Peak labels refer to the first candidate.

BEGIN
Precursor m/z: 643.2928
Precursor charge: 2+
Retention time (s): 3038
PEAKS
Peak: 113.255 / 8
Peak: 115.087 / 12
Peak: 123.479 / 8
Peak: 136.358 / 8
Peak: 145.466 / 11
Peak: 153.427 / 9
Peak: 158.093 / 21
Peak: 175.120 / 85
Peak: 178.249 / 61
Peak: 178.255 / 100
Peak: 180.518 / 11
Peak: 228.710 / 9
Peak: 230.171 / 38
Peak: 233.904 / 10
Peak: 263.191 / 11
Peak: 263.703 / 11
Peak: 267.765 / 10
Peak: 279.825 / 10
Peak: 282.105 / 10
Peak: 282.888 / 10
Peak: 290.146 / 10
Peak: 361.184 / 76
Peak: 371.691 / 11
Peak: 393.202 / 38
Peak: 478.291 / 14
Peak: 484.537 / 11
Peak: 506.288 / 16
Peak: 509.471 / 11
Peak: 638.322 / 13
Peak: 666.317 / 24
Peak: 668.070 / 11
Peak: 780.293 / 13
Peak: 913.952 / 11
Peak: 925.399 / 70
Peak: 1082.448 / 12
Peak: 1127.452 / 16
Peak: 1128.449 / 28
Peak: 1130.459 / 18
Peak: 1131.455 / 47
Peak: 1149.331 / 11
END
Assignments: y1 +R 175.120; y2 +D 290.146; y3 +A 361.184; y7 780.293; b1 +[+229.1629]-M[+31.9898] 393.202; b2 +L 506.288; b3 +C[+57.0215] 666.317; b6 +SGD 925.399; y1-NH3 158.093; a2 478.291; a3 638.322; intact tag 230.171
Sequence: [+229.1629]-M[+31.9898]LC[+57.0215]SGDADR (0.90)
Modifications: a TMT 6/10/11-plex tag on the N-terminus, dioxidation on M1 and carbamidomethylation on C3
Calculated monoisotopic mass: 1284.5641 Da
Precursor mass error: +5.4 ppm
Matched intensity: 46%
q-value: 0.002
Protein's organism: Desulfitobacterium hafniense
Observed mass: 1284.571 Da
Residues the ladder does not order: S4-D6

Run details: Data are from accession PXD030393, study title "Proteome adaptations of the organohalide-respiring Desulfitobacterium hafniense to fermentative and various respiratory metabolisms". The biological source of the sample is Desulfitobacterium hafniense DCB-2. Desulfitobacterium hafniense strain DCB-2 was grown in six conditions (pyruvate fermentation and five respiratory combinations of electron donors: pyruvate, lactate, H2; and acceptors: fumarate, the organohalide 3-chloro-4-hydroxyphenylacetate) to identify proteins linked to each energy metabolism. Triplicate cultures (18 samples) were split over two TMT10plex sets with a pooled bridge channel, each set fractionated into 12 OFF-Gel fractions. Sample details: strain: DCB-2; material: cells; extract: OFF-Gel peptide fraction; fraction: 01. Protein cleavage by trypsin. Peptides were fragmented with HCD and the spectra were recorded on Orbitrap Fusion Lumos.